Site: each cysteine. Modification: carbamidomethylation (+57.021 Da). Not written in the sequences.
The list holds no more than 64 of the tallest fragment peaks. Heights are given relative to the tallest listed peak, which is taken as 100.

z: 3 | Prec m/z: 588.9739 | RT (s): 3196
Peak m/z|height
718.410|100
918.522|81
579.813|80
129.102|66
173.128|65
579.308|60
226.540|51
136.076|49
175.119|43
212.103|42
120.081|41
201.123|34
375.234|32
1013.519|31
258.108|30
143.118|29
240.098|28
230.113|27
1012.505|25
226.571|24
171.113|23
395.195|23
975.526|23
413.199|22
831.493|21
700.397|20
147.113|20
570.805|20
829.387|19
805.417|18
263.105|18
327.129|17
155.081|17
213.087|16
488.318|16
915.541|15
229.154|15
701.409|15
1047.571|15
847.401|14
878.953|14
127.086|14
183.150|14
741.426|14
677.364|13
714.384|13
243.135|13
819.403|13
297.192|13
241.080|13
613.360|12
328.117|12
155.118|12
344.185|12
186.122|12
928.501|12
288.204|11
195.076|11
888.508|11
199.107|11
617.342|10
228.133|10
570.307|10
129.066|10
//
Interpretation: FVRGDNGTIQELM[+15.9949]LR
Estimated probability: 90%
Modifications: oxidation on M13; Calculated mass: 1763.8989 Da; Bond coverage: 5 of 14; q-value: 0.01; Protein match: Glycogen debranching enzyme GlgX (Ferpe_0213, H9UA21); Species: Fervidobacterium pennivorans; Neutral mass: 1763.900 Da; Order not shown by the fragments: F1-T8, E11-M13
Assignments:
175.119	y_1
288.204	y_2
677.364	y_5
805.417	y_6
918.522	y_7
847.401	b_8
741.426	y_6-64
829.387	b_8-18
819.403	a_8
120.081	imm(F)

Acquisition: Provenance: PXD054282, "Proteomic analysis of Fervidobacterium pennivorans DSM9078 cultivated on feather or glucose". Sample source (organism): Fervidobacterium pennivorans DSM 9078. The sample: strain: DSM 9078; genome: CP003260. Proteins were proteolysed with trypsin. Instrument = Orbitrap Exploris 480.